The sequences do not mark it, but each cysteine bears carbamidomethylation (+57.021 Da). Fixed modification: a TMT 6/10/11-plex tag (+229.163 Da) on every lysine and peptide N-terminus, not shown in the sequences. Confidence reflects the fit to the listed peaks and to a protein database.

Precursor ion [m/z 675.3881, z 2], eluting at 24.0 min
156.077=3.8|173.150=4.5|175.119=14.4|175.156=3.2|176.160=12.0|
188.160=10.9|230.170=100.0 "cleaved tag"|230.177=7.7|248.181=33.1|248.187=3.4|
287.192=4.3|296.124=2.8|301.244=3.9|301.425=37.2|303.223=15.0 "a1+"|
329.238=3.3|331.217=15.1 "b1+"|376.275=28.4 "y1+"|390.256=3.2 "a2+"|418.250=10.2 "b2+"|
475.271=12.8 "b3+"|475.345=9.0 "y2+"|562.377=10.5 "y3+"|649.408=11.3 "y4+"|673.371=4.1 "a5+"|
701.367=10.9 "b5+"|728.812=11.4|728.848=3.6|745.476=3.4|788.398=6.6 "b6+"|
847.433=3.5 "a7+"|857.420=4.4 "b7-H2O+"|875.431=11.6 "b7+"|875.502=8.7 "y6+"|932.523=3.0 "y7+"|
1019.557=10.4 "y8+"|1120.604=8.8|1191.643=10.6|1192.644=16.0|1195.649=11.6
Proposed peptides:
- TSGPESSVK, almost certain, 99%
Modified residues: only the fixed ones | Chemical formula: C52[13C]8H102N12[15N]2O20 | Calculated monoisotopic mass: 1348.7604 Da | Mass error: +0.9 ppm | Bonds covered: 7 of 8 | Protein: Pogo transposable element with ZNF domain (Pogz, Q8BZH4) | Residues: 348-356 | Taxon: Mus musculus | Residues whose order the peaks leave open: P4-E5

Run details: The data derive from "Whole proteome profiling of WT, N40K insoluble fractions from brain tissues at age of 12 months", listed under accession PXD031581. Sample: Mus musculus. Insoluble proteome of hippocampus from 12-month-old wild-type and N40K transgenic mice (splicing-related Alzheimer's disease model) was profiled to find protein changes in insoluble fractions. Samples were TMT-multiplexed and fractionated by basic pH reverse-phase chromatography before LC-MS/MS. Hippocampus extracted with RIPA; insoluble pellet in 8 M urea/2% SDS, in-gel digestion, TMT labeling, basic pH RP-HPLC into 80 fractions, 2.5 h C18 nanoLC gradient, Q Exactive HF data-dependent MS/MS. Sample conditions: run type: fraction series; material: hippocampus; time: 12 months of age; extract: RIPA-insoluble fraction (8 M urea, 2% SDS); tmt mix: wild type and N40K transgenic; fraction: 36. Enzyme: trypsin. MS instrument: Q Exactive HF | fragmentation: HCD.